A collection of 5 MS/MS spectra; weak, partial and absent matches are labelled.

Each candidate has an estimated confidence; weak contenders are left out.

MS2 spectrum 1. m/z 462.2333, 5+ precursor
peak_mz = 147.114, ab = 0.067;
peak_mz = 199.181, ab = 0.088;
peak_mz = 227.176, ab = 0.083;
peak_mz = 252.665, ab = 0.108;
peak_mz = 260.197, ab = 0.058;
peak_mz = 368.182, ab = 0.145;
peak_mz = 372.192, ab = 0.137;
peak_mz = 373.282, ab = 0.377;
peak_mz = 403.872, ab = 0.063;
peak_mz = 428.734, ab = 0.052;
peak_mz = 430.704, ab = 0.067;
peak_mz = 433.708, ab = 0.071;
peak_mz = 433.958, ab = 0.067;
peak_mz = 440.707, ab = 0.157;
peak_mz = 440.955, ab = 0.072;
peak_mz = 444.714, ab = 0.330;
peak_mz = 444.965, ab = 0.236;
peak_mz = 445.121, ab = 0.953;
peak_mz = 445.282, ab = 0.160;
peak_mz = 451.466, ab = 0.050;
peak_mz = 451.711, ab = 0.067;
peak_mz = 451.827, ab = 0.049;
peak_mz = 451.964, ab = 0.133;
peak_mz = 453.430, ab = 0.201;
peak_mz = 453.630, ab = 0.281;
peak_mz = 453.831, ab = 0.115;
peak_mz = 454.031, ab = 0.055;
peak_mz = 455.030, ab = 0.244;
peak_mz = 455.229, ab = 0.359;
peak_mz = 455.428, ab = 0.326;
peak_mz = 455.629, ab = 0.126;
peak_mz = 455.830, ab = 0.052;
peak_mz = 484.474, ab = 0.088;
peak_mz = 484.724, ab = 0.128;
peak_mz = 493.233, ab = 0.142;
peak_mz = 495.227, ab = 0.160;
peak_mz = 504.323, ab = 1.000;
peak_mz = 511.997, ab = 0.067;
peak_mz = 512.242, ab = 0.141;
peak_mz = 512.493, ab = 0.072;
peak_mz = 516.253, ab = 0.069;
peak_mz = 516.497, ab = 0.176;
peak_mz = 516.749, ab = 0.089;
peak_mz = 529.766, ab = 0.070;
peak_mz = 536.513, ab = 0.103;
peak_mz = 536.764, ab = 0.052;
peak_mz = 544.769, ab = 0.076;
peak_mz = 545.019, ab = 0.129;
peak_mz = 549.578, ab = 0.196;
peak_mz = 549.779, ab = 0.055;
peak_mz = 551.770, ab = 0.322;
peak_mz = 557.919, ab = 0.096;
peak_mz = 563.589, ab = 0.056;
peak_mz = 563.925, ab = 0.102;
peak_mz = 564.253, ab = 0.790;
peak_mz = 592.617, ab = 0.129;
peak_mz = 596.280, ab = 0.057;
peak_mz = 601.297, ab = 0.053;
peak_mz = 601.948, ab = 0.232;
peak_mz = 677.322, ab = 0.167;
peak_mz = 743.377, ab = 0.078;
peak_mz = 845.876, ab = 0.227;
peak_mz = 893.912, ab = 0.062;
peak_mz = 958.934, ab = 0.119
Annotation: 147.114 is y1, 199.181 is a2, 227.176 is b2, 252.665 is y4^2, 260.197 is y2, 373.282 is y3, 484.724 is y8-NH3^2, 493.233 is y8^2, 504.323 is y4, 549.779 is y9^2, 677.322 is y12-NH3^2, 845.876 is b15^2, 893.912 is b16-NH3^2, 958.934 is b17-H2O^2
Putative peptide: IITHPNFNGNTLDNDIMLIK with an aluminium ion in place of three protons (+23.958 Da); the site is not settled (40%); something else (60%)

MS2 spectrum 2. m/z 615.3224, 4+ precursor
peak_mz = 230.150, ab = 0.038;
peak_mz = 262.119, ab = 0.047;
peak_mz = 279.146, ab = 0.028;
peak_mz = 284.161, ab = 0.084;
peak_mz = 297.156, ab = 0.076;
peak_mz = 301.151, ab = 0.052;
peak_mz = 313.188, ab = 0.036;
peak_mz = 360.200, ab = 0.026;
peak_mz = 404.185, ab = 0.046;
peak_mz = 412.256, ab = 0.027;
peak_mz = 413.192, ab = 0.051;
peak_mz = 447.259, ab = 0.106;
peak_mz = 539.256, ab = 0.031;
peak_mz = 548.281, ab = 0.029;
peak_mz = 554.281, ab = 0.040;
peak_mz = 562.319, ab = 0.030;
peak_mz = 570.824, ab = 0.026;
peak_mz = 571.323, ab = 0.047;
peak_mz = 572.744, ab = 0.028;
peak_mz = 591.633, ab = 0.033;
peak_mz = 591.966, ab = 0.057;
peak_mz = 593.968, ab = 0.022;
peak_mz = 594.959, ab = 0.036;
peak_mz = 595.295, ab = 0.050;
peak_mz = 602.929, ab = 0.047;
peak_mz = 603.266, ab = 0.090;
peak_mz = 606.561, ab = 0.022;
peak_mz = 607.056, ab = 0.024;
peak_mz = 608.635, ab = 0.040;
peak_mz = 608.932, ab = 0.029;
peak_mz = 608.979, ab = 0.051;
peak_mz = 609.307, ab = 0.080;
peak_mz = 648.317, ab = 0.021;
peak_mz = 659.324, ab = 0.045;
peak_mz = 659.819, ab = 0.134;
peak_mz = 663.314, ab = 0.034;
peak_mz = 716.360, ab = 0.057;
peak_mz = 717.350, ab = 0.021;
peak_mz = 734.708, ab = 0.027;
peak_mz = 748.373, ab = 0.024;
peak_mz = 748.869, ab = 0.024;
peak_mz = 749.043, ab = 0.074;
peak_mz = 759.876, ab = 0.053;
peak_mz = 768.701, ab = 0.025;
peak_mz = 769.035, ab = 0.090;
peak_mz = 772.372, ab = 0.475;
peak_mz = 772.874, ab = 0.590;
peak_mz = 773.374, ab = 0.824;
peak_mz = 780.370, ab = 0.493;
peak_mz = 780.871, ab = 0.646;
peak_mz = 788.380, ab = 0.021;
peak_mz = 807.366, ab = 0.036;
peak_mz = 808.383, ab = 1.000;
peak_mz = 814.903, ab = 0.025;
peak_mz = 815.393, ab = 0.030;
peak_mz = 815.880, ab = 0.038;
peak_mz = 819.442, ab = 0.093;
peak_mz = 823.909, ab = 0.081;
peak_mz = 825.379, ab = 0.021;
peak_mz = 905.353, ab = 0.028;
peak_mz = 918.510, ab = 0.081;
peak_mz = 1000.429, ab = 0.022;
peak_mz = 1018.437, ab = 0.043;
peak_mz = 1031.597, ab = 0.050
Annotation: 570.824 is b10^2, 571.323 is b5, 659.819 is y12^2, 716.360 is y13^2, 734.708 is y20^3, 759.876 is y14^2, 814.903 is y15-H2O^2, 815.393 is y15-NH3^2, 823.909 is y15^2
Putative peptide: KQISNLQQSISDAEQ[Deamidated]RGENALK (15%); KQISNLQQSISDAEQRGEN[Deamidated]ALK (15%); something else (70%)
These differ only in where the modification sits.

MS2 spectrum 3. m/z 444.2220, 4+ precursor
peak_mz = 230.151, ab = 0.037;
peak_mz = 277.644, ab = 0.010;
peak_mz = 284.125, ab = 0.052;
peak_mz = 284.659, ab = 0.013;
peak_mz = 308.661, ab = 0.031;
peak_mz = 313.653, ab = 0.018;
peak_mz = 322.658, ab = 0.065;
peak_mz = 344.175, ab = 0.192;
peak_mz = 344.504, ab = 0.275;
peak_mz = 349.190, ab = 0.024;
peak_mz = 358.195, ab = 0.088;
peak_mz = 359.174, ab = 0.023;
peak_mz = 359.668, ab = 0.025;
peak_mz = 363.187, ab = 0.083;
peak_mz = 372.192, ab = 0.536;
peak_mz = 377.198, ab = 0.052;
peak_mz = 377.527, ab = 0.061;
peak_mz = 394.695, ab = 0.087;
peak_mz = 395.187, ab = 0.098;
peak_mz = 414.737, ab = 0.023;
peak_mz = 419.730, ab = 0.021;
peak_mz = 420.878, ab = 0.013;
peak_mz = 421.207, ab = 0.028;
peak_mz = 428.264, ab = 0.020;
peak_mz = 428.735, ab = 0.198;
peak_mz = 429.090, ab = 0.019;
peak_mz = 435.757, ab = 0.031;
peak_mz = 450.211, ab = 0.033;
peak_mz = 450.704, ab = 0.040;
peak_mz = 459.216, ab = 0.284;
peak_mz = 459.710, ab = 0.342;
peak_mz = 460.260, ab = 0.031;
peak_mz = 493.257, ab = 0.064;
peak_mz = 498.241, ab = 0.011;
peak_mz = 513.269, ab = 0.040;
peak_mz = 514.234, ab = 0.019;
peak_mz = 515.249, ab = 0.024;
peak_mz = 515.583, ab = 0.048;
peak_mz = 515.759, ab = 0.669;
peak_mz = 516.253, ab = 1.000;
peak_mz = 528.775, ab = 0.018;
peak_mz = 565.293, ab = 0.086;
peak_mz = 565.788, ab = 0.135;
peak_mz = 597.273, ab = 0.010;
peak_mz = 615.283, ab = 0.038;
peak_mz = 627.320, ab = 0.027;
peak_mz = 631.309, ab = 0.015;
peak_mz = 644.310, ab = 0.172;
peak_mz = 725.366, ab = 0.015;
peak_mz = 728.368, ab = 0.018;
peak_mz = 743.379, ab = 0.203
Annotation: 230.151 is b2, 284.125 is internal-PAD, 313.653 is b6-H2O^2, 322.658 is b6^2, 344.504 is y9^3, 359.668 is y6^2, 363.187 is b7-H2O^2, 372.192 is b7^2, 377.527 is y10^3, 395.187 is y7^2, 419.730 is b8-H2O^2, 421.207 is y11^3, 428.735 is b8^2, 450.704 is y8-H2O^2, 459.710 is y8^2, 493.257 is b9^2, 498.241 is y4, 513.269 is b5, 514.234 is internal-PADMV, 515.583 is y14^3, 516.253 is y9^2, 528.775 is b10^2, 565.788 is y10^2, 627.320 is internal-PADMVI, 631.309 is y11^2, 644.310 is b6, 725.366 is b7-H2O, 743.379 is b7
Putative peptide: TKPADMVIEAYGHGQ[Deamidated]R (60%); TKPADMVIEAYGHGQR isolated at M+1 (35%)
A deamidated peptide is hard to tell from a heavier isotope of the unmodified one.
Taxon: Homo sapiens

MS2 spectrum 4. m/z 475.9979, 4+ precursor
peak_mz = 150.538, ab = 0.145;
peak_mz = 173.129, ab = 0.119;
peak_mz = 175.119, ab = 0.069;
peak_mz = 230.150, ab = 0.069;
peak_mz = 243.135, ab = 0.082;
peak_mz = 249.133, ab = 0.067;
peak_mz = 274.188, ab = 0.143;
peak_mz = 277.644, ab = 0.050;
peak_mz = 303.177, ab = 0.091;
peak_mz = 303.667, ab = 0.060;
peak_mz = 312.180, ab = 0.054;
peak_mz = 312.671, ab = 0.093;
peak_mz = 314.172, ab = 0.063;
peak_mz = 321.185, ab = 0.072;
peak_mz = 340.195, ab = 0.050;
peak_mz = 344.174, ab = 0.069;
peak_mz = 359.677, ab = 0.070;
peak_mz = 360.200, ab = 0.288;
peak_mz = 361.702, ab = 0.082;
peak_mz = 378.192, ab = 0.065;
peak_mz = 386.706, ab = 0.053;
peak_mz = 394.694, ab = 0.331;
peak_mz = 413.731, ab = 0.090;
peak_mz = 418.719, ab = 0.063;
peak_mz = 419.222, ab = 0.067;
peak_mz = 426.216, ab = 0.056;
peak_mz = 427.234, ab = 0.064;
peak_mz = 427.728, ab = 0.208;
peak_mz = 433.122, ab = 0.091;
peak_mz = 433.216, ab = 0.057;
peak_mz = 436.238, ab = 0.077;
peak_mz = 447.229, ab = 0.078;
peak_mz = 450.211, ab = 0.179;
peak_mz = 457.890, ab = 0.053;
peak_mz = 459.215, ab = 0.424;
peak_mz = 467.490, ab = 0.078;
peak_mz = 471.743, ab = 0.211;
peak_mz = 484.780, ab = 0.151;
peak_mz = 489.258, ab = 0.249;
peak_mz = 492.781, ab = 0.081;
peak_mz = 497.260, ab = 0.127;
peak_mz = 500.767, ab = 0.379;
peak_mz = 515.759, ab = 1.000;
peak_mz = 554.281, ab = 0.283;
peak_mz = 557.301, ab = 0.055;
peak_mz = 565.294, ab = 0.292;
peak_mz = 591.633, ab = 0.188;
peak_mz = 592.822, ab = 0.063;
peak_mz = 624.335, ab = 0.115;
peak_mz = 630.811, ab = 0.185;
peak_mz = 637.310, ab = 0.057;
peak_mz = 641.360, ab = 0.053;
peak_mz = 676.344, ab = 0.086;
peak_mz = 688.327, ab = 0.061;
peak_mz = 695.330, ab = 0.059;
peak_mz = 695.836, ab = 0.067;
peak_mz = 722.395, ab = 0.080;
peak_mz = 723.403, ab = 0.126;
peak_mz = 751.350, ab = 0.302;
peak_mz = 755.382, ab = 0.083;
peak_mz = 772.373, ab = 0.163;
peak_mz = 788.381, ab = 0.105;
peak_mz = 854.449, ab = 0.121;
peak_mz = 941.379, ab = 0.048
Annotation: 175.119 is y1, 230.150 is b2, 243.135 is internal-IE, 249.133 is y4^2, 277.644 is y5^2, 303.177 is y2, 312.180 is b6-H2O^2, 312.671 is b6-NH3^2, 314.172 is internal-IEA, 321.185 is b6^2, 344.174 is y9^3, 360.200 is y3, 378.192 is b7-NH3^2, 386.706 is b7^2, 394.694 is y7^2, 427.234 is b8-H2O^2, 427.728 is b8-NH3^2, 436.238 is b8^2, 450.211 is y8-H2O^2, 459.215 is y8^2, 471.743 is parent-NH3^4, 492.781 is b9^2, 497.260 is y4, 515.759 is y9^2, 554.281 is y5, 557.301 is b10^2, 565.294 is y10^2, 591.633 is y16^3, 592.822 is b11^2, 624.335 is b6-NH3, 630.811 is y11^2, 641.360 is b6, 688.327 is y12^2, 755.382 is b7-NH3, 772.373 is y14^2, 788.381 is y7, 854.449 is b8-NH3
Putative peptide: KTKPADMVIEAYGHGQR (99%)
Mods: none; Mass error: -0.0 ppm; Explained intensity: 66%; Taxon: Homo sapiens; Order not shown by the fragments: P4-A5

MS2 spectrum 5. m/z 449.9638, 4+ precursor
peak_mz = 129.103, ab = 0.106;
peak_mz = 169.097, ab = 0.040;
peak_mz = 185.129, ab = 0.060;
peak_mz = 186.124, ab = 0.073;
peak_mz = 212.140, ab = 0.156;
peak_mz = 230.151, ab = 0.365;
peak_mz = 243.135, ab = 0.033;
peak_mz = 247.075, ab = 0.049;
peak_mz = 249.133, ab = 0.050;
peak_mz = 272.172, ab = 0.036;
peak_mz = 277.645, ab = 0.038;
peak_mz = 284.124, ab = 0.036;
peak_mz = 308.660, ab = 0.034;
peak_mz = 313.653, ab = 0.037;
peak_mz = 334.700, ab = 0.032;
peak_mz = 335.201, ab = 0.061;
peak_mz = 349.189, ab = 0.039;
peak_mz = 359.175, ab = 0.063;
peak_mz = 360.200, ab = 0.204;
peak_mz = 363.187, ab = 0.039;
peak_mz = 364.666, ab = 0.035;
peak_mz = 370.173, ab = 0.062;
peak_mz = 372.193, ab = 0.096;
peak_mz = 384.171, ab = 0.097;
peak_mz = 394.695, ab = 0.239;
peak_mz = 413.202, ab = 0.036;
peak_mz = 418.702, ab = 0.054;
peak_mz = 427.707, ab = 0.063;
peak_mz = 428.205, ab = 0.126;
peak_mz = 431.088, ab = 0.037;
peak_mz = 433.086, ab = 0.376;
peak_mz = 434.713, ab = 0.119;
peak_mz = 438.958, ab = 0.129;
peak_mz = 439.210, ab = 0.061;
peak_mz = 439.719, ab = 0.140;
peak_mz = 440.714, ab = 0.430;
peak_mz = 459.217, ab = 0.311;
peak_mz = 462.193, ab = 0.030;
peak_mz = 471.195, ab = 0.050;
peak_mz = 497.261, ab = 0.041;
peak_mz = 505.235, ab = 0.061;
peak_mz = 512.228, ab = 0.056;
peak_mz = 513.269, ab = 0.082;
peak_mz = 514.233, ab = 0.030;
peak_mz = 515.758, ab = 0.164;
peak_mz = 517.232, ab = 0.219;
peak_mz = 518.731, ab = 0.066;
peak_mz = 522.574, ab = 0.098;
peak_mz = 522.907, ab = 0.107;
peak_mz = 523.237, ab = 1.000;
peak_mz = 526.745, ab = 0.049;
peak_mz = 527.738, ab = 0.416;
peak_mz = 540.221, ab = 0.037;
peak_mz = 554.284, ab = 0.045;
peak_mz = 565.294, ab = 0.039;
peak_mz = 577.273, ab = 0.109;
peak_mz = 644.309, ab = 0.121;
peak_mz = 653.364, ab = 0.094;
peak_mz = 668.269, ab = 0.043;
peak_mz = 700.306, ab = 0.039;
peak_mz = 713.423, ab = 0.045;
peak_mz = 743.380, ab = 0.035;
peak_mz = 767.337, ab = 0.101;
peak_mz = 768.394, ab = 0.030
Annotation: 169.097 is internal-PA, 212.140 is b2-H2O, 230.151 is b2, 247.075 is internal-DM, 249.133 is y4^2, 277.645 is y5^2, 284.124 is internal-PAD, 313.653 is b6-H2O^2, 359.175 is y6^2, 360.200 is y3, 363.187 is b7-H2O^2, 372.193 is b7^2, 394.695 is y7^2, 462.193 is y8-H2O^2, 471.195 is y8^2, 497.261 is y4, 505.235 is b9^2, 513.269 is b5, 514.233 is internal-PADMV, 518.731 is y9-H2O^2, 523.237 is y14^3, 527.738 is y9^2, 554.284 is y5, 577.273 is y10^2, 644.309 is b6, 700.306 is y12^2, 743.380 is b7
Putative peptide: TKPADMVIEAYGHGQR and an aluminium ion in place of three protons (+23.958 Da), position not fixed by the fragments (90%)
Taxon: Homo sapiens

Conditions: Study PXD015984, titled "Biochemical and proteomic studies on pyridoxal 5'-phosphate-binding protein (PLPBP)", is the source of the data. The sample comes from Homo sapiens. Structural study of the conserved pyridoxal 5'-phosphate-binding protein (PLPBP, PROSC) using cross-linking mass spectrometry. The protein was cross-linked with DSSO at two ratios, and the dimer and monomer forms were analysed by EThcD or MS3-based acquisition. Purified PLPBP cross-linked with DSSO (1:50 or 1:100), dimer and monomer forms separated, reduced, alkylated and digested; analysed on Orbitrap Fusion with EThcD or MS2-MS3 acquisition. Proteins were cut into peptides with trypsin. Instrument: Orbitrap Fusion ETD; fragmentation: CID.